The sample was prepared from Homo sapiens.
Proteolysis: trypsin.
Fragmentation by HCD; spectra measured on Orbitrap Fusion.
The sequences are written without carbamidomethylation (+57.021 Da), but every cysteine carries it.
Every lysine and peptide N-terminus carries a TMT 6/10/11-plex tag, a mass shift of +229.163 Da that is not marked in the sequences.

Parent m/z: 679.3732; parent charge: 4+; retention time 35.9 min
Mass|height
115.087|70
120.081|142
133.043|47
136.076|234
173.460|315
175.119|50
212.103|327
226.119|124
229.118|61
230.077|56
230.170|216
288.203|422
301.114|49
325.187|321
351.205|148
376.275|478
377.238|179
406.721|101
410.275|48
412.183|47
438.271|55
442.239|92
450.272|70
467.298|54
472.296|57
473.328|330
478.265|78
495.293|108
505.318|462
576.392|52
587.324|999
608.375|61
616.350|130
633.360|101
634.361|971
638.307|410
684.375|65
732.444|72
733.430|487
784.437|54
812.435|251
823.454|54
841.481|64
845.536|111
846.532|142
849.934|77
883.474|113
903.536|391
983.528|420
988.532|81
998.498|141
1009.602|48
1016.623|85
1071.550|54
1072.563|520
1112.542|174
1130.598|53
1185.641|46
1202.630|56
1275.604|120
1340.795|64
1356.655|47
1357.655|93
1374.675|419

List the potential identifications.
{"ELDPQADNYVPNLLGLVEEK": "firm, 99%"}

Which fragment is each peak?
136.076 is Y immonium, 212.103 is int PN, 226.119 is int PQ, 229.118 is int LD, 230.077 is int DN, 230.170 is intact tag, 301.114 is int ADN, 325.187 is int PNL, 376.275 is y_1, 412.183 is int DPQA, 438.271 is int PNLL, 472.296 is b_2, 495.293 is int PNLLG, 505.318 is y_2, 587.324 is b_3, 608.375 is int PNLLGL, 616.350 is y_3-18, 634.361 is y_3, 684.375 is b_4, 733.430 is y_4, 784.437 is a_5, 812.435 is b_5, 883.474 is b_6, 903.536 is y_6, 998.498 is b_7, 1016.623 is y_7, 1112.542 is b_8, 1275.604 is b_9, 1340.795 is y_10, 1356.655 is b_10-18, 1357.655 is b_10-17, 1374.675 is b_10

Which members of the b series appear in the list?
b2, b3, b4, b5, b6, b7, b8, b9 and b10.

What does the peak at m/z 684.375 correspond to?
Identity of m/z 684.375: b_4 - the first 4 residues (ELDP), charge 1+.

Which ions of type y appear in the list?
y1, y2, y3, y4, y6, y7 and y10.